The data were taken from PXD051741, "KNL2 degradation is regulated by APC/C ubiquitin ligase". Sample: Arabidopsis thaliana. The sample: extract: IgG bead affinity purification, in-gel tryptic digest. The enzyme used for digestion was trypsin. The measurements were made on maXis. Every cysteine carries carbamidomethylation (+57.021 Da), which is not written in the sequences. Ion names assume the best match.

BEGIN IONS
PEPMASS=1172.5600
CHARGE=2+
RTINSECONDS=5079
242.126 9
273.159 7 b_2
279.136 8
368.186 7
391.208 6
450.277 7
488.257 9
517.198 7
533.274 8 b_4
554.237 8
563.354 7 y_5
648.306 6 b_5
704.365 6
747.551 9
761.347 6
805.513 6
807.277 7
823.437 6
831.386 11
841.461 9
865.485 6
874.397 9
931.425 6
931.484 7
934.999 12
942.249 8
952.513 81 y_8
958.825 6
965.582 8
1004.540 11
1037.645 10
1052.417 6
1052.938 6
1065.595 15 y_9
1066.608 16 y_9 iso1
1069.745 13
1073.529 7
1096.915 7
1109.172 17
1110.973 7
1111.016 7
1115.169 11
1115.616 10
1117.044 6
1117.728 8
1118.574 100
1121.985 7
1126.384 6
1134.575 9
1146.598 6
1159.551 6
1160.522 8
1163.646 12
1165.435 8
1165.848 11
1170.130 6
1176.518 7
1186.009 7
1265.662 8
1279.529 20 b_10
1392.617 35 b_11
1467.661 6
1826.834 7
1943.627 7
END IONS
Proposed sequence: [Delta:H(2)C(2)]-VFIM[Oxidation]DNCEDIIPEYLGFVK, possible